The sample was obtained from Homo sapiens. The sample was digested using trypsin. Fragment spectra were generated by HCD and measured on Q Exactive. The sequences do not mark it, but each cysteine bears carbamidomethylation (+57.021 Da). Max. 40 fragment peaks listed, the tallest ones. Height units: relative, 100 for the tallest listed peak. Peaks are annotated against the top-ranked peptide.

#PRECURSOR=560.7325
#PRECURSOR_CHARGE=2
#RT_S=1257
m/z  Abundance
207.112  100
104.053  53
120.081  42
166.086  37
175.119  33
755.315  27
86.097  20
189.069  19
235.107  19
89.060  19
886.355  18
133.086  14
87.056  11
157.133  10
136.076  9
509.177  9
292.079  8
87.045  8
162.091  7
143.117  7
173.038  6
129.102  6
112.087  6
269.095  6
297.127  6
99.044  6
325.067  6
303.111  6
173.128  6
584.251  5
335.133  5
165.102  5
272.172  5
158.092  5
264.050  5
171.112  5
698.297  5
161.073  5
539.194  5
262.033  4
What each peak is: 87.056 (Imm-N), 104.053 (Imm-M), 112.087 (Imm-R-NH3), 120.081 (Imm-F), 136.076 (Imm-Y), 158.092 (y1-NH3), 161.073 (int. MG-CO), 175.119 (y1), 189.069 (int. MG), 207.112 (a2), 235.107 (b2), 303.111 (int. MGN), 335.133 (int. GNY), 584.251 (y4), 698.297 (y5), 755.315 (y6), 886.355 (y7)
Putative peptide: SFMGNYMDR, 99%
Mods: none
Molecular formula: C47H69N13O15S2
Theoretical neutral mass: 1119.4478 Da
Precursor error: +2.4 ppm
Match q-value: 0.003
Taxon: Homo sapiens
Precursor neutral mass: 1119.450 Da